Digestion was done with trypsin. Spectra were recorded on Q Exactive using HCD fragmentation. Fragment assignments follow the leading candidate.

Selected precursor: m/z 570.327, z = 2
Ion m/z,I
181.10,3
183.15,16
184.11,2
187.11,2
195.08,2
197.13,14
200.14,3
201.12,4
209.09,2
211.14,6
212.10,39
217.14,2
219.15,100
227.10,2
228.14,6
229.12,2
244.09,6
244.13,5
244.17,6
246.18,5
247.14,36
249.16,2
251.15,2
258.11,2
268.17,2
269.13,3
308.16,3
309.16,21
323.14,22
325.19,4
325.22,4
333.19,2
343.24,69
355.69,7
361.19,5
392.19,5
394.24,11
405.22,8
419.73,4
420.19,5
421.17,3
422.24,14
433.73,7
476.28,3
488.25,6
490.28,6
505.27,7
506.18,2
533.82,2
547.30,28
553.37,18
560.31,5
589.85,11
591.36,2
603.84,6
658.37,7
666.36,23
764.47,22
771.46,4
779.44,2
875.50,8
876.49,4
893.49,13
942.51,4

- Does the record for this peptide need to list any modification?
  Negative.

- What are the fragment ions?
  y2 246.18; y3 343.24; y5 553.37; y7 764.47; b2 247.14; y3-H2O 325.22; y8-H2O 875.50; y8-NH3 876.49; a2 219.15; int PI-CO 183.15; int PN-CO 184.11; int PV 197.13; int VE-CO 201.12; int EP-H2O 209.09; int PI 211.14; int PN 212.10; int EP 227.10; int VE 229.12; int PNP 309.16; int NPI 325.19; int PNPI 422.24

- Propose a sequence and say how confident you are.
  FVEPNPIPVK, 0.99

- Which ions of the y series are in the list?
  y2, y3, y5 and y7.